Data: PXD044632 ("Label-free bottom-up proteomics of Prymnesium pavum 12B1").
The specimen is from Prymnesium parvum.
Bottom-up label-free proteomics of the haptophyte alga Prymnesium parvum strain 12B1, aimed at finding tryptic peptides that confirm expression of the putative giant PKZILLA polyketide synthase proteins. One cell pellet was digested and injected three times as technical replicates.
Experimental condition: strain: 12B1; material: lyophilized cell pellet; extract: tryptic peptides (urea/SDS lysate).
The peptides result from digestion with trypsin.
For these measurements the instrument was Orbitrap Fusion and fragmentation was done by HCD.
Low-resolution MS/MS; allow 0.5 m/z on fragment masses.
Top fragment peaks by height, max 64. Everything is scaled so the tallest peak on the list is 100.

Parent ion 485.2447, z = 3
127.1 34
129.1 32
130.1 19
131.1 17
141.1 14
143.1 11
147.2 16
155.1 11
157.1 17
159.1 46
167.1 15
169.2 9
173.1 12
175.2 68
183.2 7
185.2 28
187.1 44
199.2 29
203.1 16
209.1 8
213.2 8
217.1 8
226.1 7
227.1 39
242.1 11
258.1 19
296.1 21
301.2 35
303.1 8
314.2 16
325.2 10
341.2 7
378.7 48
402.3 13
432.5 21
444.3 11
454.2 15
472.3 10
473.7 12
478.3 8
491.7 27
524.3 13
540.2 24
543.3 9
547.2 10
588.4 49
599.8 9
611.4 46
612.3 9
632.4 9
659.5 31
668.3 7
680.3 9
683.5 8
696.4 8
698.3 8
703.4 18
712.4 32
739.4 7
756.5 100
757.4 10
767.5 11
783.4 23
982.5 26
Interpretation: TGPSEPEPAGEVKR
Estimated confidence: confident
Lower-ranked matches: none in contention
Modifications: none
Molecular formula: C61H100N18O23
Monoisotopic mass: 1452.7209 Da
Bond coverage: 9 of 13
From protein: RanBD1 domain-containing protein (AB1Y20_021016, A0AB34JL32)
Taxon: Prymnesium parvum
Observed mass: 1452.712 Da
What each peak is:
141.1  b2-H2O
157.1  y1-H2O
159.1  b2
175.2  y1
303.1  y2
325.2  b4-H2O
378.7  y7++
402.3  y3
444.3  a5
454.2  b5-H2O
472.3  b5
491.7  y9++
588.4  y5
599.8  y11++
659.5  y6
680.3  b7-H2O
698.3  b7
739.4  y7-NH3
756.5  y7
757.4  y7 isotope
982.5  y9